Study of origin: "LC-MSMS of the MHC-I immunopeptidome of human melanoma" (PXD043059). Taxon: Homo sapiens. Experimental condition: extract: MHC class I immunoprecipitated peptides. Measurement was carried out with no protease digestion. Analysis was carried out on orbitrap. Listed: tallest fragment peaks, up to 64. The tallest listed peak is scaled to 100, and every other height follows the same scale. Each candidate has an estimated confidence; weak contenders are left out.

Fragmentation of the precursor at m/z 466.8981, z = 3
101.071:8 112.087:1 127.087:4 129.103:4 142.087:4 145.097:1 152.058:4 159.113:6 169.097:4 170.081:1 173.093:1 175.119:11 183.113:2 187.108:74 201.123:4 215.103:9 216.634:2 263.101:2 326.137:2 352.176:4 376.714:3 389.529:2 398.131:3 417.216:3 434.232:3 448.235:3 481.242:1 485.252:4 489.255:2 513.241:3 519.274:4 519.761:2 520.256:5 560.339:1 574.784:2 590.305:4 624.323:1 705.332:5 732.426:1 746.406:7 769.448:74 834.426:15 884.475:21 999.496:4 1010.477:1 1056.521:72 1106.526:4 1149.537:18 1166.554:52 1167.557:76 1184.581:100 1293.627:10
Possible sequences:
#1 DVQGDDKRYFR (prob. 99%)
Molecular formula: C60H91N19O20 | Intensity explained: 71% | Bonds covered: 7 of 10 | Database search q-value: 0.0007 | Protein match: eEF1A lysine and N-terminal methyltransferase (METTL13, Q8N6R0) | Taxon: Homo sapiens
Annotation:
101.071 immonium Q
112.087 immonium R-NH3
175.119 y1
187.108 a2
215.103 b2
326.137 b3-NH3
376.714 y5-NH3 2+
434.232 y6-NH3 2+
485.252 y3
519.761 y8-H2O 2+
520.256 y8-NH3 2+
624.323 y4-NH3
769.448 y5
884.475 y6
999.496 y7
1056.521 y8
1167.557 y9-NH3
1184.581 y9
Likely co-fragmented peptide: EVDAAMAAR/2 at m/z 467.23, with y4 448.235, y5 519.274, y6 590.305, y7 705.332